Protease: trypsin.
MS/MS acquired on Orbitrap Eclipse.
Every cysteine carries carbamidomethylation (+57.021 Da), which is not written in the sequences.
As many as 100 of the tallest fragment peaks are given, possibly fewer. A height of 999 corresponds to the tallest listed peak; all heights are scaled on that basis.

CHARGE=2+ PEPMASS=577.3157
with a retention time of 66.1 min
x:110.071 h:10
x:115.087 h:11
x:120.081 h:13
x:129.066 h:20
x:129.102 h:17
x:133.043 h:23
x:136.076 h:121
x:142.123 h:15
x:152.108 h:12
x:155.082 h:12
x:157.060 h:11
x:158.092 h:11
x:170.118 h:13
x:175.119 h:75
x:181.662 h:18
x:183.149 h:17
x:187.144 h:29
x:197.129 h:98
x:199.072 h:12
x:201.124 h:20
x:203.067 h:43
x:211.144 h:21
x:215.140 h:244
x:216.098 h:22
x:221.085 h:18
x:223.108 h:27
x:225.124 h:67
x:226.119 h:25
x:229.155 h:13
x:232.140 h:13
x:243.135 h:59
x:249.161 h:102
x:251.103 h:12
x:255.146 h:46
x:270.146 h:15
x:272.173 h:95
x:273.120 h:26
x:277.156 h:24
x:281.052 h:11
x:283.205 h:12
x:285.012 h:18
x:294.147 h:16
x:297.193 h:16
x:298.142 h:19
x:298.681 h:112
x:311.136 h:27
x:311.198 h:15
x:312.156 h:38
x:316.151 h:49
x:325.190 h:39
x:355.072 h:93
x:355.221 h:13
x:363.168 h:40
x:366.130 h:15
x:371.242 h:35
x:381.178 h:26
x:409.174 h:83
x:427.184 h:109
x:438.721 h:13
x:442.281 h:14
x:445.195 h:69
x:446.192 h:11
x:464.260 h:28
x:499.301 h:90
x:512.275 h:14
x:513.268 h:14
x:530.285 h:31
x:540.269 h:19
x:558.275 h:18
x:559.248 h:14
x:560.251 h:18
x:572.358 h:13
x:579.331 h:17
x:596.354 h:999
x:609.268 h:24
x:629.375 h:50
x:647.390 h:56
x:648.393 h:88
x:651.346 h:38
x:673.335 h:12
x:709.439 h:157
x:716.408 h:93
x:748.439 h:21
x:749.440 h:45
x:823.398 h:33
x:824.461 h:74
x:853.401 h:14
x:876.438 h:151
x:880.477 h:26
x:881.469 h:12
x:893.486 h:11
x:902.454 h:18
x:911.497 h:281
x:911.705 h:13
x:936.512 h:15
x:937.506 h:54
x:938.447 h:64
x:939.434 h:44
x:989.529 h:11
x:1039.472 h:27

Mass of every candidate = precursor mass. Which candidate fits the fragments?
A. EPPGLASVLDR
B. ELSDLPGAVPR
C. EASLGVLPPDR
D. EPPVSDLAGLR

Answer B: ELSDLPGAVPR. b and y ions with a match: 3 for A, 14 for B, 1 for C and 2 for D.

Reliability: confident
Assigned peaks:
- y1, 175.12
- y2, 272.17
- y3, 371.24
- y4, 442.28
- y5, 499.30
- y6, 596.35
- y6^2+, 298.68
- y7, 709.44
- y7^2+, 355.22
- y8, 824.46
- y9, 911.50
- b2, 243.14
- b4, 445.20
- b5, 558.28
- y1-NH3, 158.09
- y2-NH3, 255.15
- y6-NH3, 579.33
- y9-H2O, 893.49
- b2-H2O, 225.12
- b3-H2O, 312.16
- b4-H2O, 427.18
- b5-H2O, 540.27
- a2, 215.14
- a5, 530.29
- internal-GA, 129.07
- internal-PG, 155.08
- internal-LP-CO, 183.15
- internal-VP, 197.13
- internal-LS, 201.12
- internal-SD, 203.07
- internal-LP, 211.14
- internal-PGA, 226.12
- internal-LSD-H2O, 298.14
- internal-LSD, 316.15
- internal-PGAV, 325.19
Likely also present: YLCSGGLNLR [z=2] - b2 277.16, y5 572.36, y6 629.38, y7 716.41, y8 876.44, y9 989.53